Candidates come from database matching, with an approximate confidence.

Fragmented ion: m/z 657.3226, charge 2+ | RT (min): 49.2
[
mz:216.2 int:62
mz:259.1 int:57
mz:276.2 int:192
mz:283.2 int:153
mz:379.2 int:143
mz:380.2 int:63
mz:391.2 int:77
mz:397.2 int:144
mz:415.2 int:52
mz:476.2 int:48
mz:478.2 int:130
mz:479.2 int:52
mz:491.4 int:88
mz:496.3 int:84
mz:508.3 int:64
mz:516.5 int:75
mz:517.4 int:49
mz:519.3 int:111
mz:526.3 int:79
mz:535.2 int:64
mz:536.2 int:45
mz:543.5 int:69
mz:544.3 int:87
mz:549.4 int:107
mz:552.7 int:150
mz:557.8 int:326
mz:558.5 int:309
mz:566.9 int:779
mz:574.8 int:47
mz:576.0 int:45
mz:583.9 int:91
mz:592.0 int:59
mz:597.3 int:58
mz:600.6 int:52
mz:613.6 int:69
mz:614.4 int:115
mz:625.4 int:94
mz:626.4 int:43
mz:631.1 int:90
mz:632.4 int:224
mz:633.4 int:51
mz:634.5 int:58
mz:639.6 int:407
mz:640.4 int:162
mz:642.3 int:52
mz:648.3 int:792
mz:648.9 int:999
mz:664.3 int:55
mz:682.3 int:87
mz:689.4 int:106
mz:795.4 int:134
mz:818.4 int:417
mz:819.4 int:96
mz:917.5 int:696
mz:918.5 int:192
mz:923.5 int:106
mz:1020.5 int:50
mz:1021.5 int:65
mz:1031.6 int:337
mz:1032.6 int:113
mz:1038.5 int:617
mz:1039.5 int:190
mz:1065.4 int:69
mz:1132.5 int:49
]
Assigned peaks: 283.2 = y2; 397.2 = y3; 496.3 = y4; 625.4 = y5; 682.3 = y6; 795.4 = y7; 923.5 = y8; 1038.5 = y9; 583.9 = y10²⁺; 276.2 = b2; 391.2 = b3; 519.3 = b4; 632.4 = b5; 689.4 = b6; 818.4 = b7; 917.5 = b8; 1031.6 = b9; 1132.5 = b10; 566.9 = b10²⁺; 379.2 = y3-H2O; 478.2 = y4-H2O; 664.3 = y6-H2O; 1020.5 = y9-H2O; 1021.5 = y9-NH3; 574.8 = y10-H2O²⁺; 259.1 = b2-NH3; 614.4 = b5-H2O; 648.3 = precursor-H2O²⁺; 626.4 = y5 iso1; 633.4 = b5 iso1; 819.4 = b7 iso1; 918.5 = b8 iso1; 1032.6 = b9 iso1; 1039.5 = y9 iso1
Top candidate: FQDKLGEVNTY [0.99]
Calculated monoisotopic mass: 1312.6299 Da
Share of listed intensity explained: 63%
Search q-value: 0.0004
Source protein: Apolipoprotein A-IV (APOA4, P06727)
Location: 62-72
Protein's organism: Homo sapiens

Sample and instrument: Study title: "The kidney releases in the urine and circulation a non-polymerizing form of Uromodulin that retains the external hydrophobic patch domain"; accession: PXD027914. Source species: Homo sapiens. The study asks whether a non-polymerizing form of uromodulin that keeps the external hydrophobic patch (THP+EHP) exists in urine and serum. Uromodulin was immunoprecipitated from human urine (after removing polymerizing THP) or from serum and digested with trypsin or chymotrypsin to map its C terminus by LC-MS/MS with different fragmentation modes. Sample conditions: method: Orbitrap Fusion Lumos, chymotrypsin digest, CID. The peptides come from proteins digested with chymotrypsin. Fragmentation type: CID. Fragments were measured at unit resolution, so match them within 0.5 m/z.